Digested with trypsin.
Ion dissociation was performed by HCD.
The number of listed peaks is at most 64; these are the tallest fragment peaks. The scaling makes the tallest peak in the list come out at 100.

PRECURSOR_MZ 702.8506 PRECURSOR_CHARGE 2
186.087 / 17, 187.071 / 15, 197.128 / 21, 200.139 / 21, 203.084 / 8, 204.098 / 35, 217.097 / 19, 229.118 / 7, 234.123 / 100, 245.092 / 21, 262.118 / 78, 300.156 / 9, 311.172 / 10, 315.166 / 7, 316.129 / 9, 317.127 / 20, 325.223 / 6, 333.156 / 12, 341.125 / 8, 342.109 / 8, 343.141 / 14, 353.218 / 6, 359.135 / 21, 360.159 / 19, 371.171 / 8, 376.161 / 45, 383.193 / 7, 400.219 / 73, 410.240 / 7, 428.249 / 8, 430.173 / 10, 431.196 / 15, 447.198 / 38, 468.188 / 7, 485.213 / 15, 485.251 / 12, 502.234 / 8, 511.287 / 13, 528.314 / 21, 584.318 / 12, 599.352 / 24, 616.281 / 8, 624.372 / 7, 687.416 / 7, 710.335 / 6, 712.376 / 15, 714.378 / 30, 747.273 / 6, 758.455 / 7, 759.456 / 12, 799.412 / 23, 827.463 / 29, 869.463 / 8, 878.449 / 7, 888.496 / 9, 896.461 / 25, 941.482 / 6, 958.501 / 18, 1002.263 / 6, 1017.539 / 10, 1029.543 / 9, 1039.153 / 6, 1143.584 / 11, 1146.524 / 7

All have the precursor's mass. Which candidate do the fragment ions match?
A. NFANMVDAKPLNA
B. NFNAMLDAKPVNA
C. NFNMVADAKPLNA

Option B, NFNAMLDAKPVNA. Matching the b and y ions to the spectrum gives 7 for A, 12 for B and 6 for C.

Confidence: firm
Fragment assignments:
mz,ion
186.09,y(2)-H2O
187.07,y(2)-NH3
197.13,internal-PV
200.14,internal-AK
203.08,internal-AM
204.10,y(2)
229.12,internal-LD
234.12,a(2)
245.09,b(2)-NH3
262.12,b(2)
300.16,internal-LDA
311.17,internal-PVN
315.17,internal-DAK
317.13,internal-NAM
325.22,internal-KPV
333.16,internal-FNA
359.14,b(3)-NH3
360.16,internal-MLD
376.16,b(3)
383.19,y(4)-NH3
400.22,y(4)
428.25,internal-LDAK
430.17,b(4)-NH3
431.20,internal-AMLD
447.20,b(4)
511.29,y(5)-NH3
528.31,y(5)
599.35,y(6)
714.38,y(7)
827.46,y(8)
941.48,y(9)-NH3
958.50,y(9)
1029.54,y(10)
1143.58,y(11)